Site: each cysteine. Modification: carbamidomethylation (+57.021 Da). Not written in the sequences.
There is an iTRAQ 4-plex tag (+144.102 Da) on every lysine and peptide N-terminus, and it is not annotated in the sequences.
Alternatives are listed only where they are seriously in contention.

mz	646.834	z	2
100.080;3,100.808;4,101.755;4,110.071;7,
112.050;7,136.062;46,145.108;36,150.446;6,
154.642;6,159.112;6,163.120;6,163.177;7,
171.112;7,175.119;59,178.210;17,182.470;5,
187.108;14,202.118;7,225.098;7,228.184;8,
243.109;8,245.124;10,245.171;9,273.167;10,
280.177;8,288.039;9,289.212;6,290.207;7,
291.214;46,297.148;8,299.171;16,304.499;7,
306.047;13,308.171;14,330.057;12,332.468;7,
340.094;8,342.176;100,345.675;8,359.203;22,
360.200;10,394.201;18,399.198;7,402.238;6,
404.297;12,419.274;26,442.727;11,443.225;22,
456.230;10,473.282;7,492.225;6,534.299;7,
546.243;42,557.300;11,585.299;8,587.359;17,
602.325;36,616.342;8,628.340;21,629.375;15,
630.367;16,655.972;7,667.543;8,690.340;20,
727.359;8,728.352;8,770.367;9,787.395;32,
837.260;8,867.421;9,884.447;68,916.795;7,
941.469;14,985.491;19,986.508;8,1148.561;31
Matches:
  YTPPPHHSGR (prob. 99%)
Chemical formula: C55[13C]3H85N18[15N]O15; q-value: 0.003; Source protein: NADH dehydrogenase [ubiquinone] iron-sulfur protein 5 (Ndufs5, Q99LY9); Protein positions: 92-101; Neutral mass: 1291.653 Da; Order not shown by the fragments: H7-G9
Marked peaks:
175.119 y1
456.230 y4
297.148 y5(2+)
690.340 y6
345.675 y6(2+)
787.395 y7
394.201 y7(2+)
884.447 y8
442.727 y8(2+)
985.491 y9
308.171 b1
770.367 y7-NH3
867.421 y8-NH3
280.177 a1
110.071 imm H
145.108 intact tag

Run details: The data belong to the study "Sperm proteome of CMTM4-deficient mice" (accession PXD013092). Sample: Mus musculus. Recorded for this sample: material: sperm; itraq mix: Cmtm4 knockout and wild type. The protease used was trypsin. Acquisition was done on Q Exactive.